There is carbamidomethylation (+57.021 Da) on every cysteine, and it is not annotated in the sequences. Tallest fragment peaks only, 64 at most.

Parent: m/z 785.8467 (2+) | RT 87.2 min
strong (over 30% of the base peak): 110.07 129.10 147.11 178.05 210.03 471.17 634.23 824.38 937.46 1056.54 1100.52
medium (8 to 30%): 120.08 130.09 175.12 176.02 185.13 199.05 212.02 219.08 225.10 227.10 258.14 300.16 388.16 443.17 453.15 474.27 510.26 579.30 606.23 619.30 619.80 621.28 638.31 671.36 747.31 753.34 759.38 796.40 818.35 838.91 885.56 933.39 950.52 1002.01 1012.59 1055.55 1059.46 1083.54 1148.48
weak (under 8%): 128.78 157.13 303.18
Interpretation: DMSHYIADQSFEK - 99%
Mods: none; Molecular formula: C68H99N17O24S; Precursor mass error: +1.2 ppm; Share of listed intensity explained: 59%; Source protein: Tol-Pal system protein TolB (tolB, P50601); Observed mass: 1569.679 Da
Peak annotations: y9 1100.52 | y8 937.46 | immonium H 110.07 | y7 824.38 | b4 471.17 | b5 634.23 | y1 147.11 | y1-H2O 129.10 | y5 638.31 | internal IAD 300.16 | internal SH 225.10 | b6 747.31 | y4 510.26 | a5 606.23 | b8 933.39 | y1-NH3 130.09 | y10 2+ 619.30 | b4-H2O 453.15 | immonium F 120.08 | y5-NH3 621.28 | a4 443.17 | y6 753.34 | b10 1148.48 | internal SHY 388.16 | b7 818.35 | a2 219.08 | internal IA 185.13 | y2-H2O 258.14 | internal IA-CO 157.13

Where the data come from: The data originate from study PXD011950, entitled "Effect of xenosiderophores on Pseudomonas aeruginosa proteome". Taxon: Pseudomonas aeruginosa PAO1. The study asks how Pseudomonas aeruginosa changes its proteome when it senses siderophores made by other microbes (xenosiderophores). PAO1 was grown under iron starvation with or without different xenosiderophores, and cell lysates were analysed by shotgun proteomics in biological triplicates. Protein cleavage by trypsin. Instrument of acquisition: Q Exactive.